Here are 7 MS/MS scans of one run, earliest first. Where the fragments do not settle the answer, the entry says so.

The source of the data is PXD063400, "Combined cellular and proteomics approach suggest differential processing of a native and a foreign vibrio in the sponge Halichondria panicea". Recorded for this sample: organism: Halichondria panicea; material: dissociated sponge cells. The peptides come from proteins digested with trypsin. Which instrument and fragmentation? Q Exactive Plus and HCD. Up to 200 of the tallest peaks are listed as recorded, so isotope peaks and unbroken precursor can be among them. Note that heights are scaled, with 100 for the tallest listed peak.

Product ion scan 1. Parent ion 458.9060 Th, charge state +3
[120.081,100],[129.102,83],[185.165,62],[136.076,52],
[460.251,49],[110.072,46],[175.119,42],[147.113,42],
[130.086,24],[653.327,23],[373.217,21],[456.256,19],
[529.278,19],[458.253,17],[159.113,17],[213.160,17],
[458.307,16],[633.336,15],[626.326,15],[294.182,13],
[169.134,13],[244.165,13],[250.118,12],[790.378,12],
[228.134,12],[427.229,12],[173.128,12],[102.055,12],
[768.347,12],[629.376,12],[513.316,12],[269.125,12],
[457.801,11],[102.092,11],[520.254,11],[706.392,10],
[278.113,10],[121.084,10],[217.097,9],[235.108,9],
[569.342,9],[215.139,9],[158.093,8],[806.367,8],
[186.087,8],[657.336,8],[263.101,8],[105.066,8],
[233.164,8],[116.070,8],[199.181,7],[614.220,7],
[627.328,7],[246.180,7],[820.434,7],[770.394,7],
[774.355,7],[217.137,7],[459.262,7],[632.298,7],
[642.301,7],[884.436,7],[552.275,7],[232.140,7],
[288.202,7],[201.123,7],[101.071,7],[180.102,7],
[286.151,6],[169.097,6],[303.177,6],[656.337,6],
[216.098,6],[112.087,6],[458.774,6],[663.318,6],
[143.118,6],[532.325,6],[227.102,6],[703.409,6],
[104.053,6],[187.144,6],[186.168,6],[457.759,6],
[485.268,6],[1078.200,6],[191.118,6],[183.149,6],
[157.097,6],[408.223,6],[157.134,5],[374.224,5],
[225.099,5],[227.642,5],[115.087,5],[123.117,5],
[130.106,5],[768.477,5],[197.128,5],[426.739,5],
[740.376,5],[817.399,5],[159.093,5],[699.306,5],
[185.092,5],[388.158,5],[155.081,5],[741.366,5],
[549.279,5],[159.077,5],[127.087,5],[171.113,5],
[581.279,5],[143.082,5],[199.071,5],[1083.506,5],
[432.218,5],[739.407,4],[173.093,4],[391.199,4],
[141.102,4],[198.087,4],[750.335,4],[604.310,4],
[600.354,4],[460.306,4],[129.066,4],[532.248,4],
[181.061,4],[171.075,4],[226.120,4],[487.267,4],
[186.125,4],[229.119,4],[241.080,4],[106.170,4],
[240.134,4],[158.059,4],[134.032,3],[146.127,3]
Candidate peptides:
1) VLNYNHLM[+15.9949]PTR picked at isotope +1	95%
Molecular formula: C60H96N18O17S | Explained intensity: 26% | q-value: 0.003 | Neutral mass: 1373.696 Da (M+1 peak)
Identified fragments:
- imm. M, 104.053
- imm. H, 110.072
- imm. R-NH3, 112.087
- imm. Y, 136.076
- y1-NH3, 158.093
- y1, 175.119
- a2, 185.165
- a2 M+1, 186.168
- b2, 213.160
- y3, 373.217
- y3 M+1, 374.224
- internal LNY, 391.199
- y4-CH4SO, 456.256
- y4, 520.254
- y9-CH4SO 2+, 549.279
- y5-CH4SO, 569.342
- y9 2+, 581.279
- b5, 604.310
- y5, 633.336
- y6-CH4SO, 706.392
- b6, 741.366
- y6, 770.394
- y7-CH4SO, 820.434
- y7, 884.436

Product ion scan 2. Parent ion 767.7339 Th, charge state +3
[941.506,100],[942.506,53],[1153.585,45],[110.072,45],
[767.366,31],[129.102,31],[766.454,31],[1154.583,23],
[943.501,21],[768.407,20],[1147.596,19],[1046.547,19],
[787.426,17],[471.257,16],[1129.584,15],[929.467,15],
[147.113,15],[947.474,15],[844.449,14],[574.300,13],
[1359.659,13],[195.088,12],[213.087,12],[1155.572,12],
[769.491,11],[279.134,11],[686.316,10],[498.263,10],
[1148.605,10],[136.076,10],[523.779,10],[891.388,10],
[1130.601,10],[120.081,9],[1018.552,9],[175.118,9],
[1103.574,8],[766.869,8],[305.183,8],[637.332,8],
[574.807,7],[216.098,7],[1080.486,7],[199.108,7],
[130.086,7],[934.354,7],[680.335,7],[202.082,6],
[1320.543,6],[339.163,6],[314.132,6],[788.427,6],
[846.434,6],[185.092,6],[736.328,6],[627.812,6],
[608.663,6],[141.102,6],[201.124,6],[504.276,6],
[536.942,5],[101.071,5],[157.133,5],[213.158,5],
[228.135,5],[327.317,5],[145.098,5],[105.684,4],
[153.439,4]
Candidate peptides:
1) FPIKWTAPEAAM[+15.9949]YNRFTIK picked at isotope +1	35%
Neutral mass: 2300.180 Da (M+1 peak)
Identified fragments:
- imm. F, 120.081
- y1-NH3, 130.086
- imm. Y, 136.076
- y1, 147.113
- b8 2+, 471.257
- b12 2+, 680.335
- b7, 844.449
- b8, 941.506
- b8 M+1, 942.506
- b8 M+2, 943.501
- b12, 1359.659

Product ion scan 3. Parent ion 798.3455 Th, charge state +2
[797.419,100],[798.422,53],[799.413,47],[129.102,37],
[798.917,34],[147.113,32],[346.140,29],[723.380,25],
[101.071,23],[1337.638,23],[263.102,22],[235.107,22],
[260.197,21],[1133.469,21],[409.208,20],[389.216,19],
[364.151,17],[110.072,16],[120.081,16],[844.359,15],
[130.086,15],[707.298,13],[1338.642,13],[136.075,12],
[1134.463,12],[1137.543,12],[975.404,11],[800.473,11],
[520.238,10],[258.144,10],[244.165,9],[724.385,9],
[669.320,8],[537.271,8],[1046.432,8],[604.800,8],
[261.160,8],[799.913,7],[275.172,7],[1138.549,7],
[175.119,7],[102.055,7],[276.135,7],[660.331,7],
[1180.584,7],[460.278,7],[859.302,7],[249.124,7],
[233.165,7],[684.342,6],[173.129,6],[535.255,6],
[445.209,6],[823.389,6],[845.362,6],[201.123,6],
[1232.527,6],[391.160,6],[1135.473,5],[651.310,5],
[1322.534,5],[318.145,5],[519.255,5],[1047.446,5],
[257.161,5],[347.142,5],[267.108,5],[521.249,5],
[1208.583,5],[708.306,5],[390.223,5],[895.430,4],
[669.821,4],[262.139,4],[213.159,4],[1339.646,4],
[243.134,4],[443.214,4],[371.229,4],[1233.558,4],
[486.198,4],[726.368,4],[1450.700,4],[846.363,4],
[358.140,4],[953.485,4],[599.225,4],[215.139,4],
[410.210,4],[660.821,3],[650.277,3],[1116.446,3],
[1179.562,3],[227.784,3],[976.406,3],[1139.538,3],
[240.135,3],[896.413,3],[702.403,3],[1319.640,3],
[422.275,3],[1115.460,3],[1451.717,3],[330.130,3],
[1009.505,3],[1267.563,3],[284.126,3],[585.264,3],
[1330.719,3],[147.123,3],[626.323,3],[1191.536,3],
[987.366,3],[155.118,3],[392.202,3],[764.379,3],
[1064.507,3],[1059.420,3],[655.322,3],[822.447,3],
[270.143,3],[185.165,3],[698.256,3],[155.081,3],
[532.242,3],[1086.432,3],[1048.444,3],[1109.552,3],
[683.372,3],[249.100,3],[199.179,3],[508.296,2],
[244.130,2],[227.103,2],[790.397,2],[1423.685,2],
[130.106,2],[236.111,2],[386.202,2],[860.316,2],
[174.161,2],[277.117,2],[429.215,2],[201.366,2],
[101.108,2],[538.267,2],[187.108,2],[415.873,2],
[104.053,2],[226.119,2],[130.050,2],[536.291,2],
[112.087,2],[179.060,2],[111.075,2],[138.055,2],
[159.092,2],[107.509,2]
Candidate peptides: unknown
Neutral mass: 1594.676 Da

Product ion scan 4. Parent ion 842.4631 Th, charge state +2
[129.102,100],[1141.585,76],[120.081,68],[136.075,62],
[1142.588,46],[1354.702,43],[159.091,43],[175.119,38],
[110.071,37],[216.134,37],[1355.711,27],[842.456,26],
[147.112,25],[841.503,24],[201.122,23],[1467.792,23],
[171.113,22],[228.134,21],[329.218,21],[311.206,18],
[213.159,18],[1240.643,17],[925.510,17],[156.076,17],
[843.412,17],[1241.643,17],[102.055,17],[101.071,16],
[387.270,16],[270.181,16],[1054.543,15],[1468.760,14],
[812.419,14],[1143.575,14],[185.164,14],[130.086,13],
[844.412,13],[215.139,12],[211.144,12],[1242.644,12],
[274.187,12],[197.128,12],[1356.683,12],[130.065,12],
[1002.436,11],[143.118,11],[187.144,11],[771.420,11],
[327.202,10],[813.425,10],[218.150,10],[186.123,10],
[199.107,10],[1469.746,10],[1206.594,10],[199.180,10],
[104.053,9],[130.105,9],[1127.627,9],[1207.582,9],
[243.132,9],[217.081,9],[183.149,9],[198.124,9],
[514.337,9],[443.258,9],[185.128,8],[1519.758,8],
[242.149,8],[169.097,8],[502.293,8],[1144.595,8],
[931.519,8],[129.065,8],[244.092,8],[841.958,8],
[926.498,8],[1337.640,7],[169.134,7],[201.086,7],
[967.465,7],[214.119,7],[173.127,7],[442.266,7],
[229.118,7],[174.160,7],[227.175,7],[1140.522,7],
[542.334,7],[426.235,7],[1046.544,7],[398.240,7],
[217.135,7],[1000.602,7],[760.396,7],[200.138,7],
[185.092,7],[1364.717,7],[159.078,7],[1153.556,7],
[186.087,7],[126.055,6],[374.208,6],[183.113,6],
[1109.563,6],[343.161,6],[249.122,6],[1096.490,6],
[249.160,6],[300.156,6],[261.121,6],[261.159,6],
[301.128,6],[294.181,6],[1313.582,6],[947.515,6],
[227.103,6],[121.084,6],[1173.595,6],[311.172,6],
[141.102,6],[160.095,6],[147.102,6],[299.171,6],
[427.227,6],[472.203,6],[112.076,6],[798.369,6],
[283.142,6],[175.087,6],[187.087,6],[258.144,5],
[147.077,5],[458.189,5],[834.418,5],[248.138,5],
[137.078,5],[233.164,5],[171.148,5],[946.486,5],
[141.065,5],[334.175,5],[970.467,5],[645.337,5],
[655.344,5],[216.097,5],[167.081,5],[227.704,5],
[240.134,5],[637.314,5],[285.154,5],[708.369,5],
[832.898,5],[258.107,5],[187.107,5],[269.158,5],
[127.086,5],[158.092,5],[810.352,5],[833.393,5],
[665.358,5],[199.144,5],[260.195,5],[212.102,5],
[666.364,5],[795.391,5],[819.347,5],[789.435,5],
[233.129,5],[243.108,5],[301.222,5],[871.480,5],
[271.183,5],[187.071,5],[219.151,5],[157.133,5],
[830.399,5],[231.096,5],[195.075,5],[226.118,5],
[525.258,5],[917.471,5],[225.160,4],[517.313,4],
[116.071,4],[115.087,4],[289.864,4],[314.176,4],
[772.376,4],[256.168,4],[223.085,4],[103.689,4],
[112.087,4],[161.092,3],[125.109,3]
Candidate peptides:
1) SKINVSEIFYDLVR picked at isotope +1	99%
Molecular formula: C77H123N19O23 | Explained intensity: 37% | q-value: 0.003 | Neutral mass: 1682.912 Da (M+1 peak)
Identified fragments:
- imm. E, 102.055
- imm. R-NH3, 112.087
- imm. F, 120.081
- imm. F M+1, 121.084
- imm. Y, 136.075
- imm. Y M+1, 137.078
- y1-NH3, 158.092
- y1, 175.119
- b2-H2O, 198.124
- b2-NH3, 199.107
- b2, 216.134
- b2 M+1, 217.135
- y2, 274.187
- a3, 301.222
- b3-H2O, 311.206
- internal INV, 327.202
- b3, 329.218
- y3, 387.270
- b4-NH3, 426.235
- b4, 443.258
- y4, 502.293
- a5, 514.337
- b5, 542.334
- y5, 665.358
- y5 M+1, 666.364
- y13-H2O 2+, 789.435
- y6-NH3, 795.391
- y6, 812.419
- y6 M+1, 813.425
- prec 2+, 841.958
- prec 2+ M+1, 842.456
- b8, 871.480
- y7, 925.510
- y8, 1054.543
- y9, 1141.585
- y9 M+1, 1142.588
- y10, 1240.643
- y10 M+1, 1241.643
- y10 M+2, 1242.644
- y11, 1354.702
- y11 M+1, 1355.711
- y12, 1467.792

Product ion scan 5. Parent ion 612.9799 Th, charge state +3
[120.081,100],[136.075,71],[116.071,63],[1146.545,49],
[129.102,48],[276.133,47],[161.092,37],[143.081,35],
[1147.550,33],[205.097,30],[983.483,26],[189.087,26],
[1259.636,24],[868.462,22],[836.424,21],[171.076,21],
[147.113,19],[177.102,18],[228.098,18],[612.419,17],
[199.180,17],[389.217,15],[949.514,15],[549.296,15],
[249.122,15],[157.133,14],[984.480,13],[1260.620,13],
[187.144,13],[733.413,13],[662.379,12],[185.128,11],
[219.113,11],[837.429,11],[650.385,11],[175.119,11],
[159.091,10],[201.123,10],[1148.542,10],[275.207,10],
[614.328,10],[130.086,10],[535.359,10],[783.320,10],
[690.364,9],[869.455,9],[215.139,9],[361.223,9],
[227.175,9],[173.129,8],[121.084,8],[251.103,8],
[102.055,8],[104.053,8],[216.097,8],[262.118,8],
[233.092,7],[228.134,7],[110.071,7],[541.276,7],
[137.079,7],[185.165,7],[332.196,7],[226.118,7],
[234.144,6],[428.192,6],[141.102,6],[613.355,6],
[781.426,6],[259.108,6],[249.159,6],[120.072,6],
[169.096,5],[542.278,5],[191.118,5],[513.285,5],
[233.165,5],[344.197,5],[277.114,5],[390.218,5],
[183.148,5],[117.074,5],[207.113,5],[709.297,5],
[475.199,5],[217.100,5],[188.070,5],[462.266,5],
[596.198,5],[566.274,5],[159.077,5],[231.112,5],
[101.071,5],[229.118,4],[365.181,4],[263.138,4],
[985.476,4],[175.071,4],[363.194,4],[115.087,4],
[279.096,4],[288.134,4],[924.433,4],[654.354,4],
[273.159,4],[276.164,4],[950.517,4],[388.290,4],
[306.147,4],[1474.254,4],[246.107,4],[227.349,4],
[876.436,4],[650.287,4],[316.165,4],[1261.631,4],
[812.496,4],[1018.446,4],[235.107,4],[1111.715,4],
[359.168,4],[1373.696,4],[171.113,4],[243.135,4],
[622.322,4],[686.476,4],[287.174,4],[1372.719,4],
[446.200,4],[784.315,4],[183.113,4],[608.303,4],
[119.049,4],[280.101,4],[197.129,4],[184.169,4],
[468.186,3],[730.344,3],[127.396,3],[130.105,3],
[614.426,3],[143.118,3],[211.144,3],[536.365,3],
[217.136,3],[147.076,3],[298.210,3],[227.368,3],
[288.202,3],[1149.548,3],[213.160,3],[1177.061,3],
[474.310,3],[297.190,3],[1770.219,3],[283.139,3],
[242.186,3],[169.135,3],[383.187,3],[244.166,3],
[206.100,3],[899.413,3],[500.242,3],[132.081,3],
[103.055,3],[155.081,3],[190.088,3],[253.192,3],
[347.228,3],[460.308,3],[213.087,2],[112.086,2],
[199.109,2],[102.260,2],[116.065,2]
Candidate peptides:
1) STGFALIYDSMDFLKK picked at isotope +1	99%
Molecular formula: C85H130N18O25S | Explained intensity: 43% | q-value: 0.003 | Neutral mass: 1835.918 Da (M+1 peak)
Identified fragments:
- imm. M, 104.053
- imm. F, 120.081
- imm. F M+1, 121.084
- y1-H2O, 129.102
- y1-NH3, 130.086
- y1-H2O M+1, 130.105
- imm. Y, 136.075
- imm. Y M+1, 137.079
- y1, 147.113
- a2, 161.092
- b2-H2O, 171.076
- b2, 189.087
- b2 M+1, 190.088
- b3-H2O, 228.098
- b3, 246.107
- y2, 275.207
- internal GFA, 276.133
- internal TGF-H2O, 288.134
- internal ALI, 298.210
- internal TGF, 306.147
- internal FAL, 332.196
- y3, 388.290
- internal GFAL, 389.217
- internal GFAL M+1, 390.218
- b5-H2O, 446.200
- y4, 535.359
- y4 M+1, 536.365
- y5, 650.385
- y6, 781.426
- y7, 868.462
- y8, 983.483
- y8 M+1, 984.480
- y8 M+2, 985.476
- y9, 1146.545
- y9 M+1, 1147.550
- y10, 1259.636
- y11, 1372.719

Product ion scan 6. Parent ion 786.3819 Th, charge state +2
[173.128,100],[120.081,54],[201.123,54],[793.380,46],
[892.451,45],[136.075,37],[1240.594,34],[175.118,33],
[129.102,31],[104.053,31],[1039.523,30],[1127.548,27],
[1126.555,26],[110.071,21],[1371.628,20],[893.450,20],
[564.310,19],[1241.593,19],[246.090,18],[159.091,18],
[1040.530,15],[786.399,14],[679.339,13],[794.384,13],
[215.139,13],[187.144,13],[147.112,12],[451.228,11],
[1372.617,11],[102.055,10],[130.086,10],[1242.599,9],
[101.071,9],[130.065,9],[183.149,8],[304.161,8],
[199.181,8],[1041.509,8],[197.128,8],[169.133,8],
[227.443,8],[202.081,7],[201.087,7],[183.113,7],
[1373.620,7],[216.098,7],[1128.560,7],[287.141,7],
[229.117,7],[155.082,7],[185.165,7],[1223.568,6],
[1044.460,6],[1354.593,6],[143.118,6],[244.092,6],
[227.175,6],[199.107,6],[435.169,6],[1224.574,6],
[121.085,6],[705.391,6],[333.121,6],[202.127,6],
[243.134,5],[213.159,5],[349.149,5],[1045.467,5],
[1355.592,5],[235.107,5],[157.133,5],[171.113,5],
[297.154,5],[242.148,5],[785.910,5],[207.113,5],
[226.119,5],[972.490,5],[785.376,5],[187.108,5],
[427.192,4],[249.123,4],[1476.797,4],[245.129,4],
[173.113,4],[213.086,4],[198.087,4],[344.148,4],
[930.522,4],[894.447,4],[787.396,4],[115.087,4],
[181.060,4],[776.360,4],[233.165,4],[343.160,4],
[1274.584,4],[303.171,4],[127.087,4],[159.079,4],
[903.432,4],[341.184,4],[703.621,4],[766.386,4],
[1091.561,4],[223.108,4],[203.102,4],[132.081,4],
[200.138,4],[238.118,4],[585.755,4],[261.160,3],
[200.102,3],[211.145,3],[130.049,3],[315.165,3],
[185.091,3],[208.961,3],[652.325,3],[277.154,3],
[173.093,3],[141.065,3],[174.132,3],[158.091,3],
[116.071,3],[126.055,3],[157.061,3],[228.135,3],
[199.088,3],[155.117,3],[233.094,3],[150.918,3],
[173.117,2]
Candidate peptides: unassigned
Neutral mass: 1570.749 Da

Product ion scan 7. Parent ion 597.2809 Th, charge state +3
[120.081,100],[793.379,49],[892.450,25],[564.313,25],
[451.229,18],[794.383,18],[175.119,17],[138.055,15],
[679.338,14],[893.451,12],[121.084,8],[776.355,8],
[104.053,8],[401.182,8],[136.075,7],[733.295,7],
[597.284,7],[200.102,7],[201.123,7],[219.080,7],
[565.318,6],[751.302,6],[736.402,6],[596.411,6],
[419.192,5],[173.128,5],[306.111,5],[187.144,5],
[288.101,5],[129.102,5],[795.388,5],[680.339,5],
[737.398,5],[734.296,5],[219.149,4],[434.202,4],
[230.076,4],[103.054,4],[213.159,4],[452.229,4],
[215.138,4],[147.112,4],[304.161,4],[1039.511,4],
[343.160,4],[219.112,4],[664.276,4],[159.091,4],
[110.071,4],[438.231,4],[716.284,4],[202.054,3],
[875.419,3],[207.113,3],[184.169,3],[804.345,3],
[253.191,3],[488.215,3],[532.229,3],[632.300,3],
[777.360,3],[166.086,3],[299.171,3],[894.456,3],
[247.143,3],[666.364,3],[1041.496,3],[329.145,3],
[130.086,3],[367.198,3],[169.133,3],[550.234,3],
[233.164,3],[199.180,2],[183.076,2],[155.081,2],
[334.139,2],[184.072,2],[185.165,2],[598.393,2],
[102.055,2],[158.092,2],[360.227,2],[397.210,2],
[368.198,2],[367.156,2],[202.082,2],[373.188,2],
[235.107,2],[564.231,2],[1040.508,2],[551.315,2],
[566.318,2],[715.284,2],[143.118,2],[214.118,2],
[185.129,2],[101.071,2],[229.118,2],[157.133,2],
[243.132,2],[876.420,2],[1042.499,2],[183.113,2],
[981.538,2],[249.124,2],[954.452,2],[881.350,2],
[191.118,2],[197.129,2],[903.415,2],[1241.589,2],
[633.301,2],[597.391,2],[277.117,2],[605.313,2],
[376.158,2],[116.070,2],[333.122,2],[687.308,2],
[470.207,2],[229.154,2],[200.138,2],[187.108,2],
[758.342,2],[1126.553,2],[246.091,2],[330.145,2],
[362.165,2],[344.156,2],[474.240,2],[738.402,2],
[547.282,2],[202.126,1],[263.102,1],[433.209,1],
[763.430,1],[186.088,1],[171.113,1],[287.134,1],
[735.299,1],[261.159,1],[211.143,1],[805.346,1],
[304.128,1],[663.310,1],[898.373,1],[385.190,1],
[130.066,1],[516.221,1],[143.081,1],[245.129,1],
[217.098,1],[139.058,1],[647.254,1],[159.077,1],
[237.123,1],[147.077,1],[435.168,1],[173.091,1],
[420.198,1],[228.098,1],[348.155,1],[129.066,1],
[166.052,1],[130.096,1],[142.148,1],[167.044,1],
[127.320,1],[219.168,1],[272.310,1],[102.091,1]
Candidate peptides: none found
Neutral mass: 1788.821 Da